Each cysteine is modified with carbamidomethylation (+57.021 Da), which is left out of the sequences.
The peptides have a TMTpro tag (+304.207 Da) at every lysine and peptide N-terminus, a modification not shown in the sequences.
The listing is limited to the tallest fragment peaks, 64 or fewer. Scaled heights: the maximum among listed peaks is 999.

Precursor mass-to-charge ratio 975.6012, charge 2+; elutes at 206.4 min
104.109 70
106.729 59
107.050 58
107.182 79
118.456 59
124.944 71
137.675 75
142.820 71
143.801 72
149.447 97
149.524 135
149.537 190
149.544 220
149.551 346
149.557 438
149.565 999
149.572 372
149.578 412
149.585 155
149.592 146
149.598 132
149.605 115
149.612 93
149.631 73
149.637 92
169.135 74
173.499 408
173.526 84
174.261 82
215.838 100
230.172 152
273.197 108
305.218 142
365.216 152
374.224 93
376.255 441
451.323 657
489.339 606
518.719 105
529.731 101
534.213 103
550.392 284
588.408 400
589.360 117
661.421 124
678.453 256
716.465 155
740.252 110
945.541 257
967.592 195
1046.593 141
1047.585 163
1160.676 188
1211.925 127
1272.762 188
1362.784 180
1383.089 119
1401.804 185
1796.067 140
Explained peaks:
451.32 y1
550.39 y2
678.45 y3
376.26 b1
489.34 b2
588.41 b3
716.47 b4
945.54 b6
1046.59 b7
1272.76 b9
661.42 y3-NH3
305.22 whole tag
Best candidate: ALVQNDTLLQVK - near certain, 99%
Monoisotopic mass: 1949.1807 Da
Precursor mass error: +3.7 ppm
Explained intensity: 32%
Backbone bonds with an ion: 9 of 11
Protein's organism: Mus musculus
Precursor neutral mass: 1949.188 Da
Order taken from the database: N5-D6

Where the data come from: Sample origin: Mus musculus. Digestion was done with trypsin. MS2 spectra: HCD, acquired on Orbitrap Fusion.